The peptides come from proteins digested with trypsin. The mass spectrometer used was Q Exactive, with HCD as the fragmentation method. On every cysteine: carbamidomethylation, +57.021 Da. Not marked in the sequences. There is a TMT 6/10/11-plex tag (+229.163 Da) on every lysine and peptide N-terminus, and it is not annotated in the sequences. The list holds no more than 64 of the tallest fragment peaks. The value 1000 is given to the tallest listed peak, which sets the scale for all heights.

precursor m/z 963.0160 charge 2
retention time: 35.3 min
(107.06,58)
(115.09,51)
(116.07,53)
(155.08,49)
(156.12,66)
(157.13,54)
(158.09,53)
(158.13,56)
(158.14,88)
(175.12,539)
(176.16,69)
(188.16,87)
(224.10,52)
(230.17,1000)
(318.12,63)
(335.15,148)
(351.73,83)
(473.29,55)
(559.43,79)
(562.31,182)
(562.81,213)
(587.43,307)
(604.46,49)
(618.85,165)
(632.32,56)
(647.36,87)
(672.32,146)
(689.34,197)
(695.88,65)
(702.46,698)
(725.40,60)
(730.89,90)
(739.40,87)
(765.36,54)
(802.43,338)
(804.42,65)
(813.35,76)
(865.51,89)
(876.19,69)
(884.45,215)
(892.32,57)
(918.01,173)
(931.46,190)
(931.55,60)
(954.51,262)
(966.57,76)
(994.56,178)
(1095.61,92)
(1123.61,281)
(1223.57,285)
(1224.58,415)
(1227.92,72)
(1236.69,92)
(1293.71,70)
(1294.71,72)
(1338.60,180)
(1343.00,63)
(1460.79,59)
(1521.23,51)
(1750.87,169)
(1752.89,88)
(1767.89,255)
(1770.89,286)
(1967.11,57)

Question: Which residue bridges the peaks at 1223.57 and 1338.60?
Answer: Observed 115.03, residue mass 115.03, matched to aspartate (D).

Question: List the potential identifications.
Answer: KDYEEIGPSICR
Posterior probability: 0.99

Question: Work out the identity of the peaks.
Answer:
m/z 155.08: internal GP
m/z 158.09: y1-NH3
m/z 175.12: y1
m/z 230.17: whole tag
m/z 318.12: y2-NH3
m/z 335.15: y2
m/z 559.43: a1
m/z 587.43: b1
m/z 618.85: b6 2+
m/z 632.32: y5
m/z 647.36: b7 2+
m/z 672.32: y6-NH3
m/z 689.34: y6
m/z 695.88: b8 2+
m/z 702.46: b2
m/z 730.89: b9-NH3 2+
m/z 739.40: b9 2+
m/z 802.43: y7
m/z 865.51: b3
m/z 931.46: y8
m/z 954.51: parent-NH3 2+
m/z 966.57: a4
m/z 994.56: b4
m/z 1095.61: a5
m/z 1123.61: b5
m/z 1223.57: y10
m/z 1224.58: y10 isotope
m/z 1236.69: b6
m/z 1293.71: b7
m/z 1294.71: b7 isotope
m/z 1338.60: y11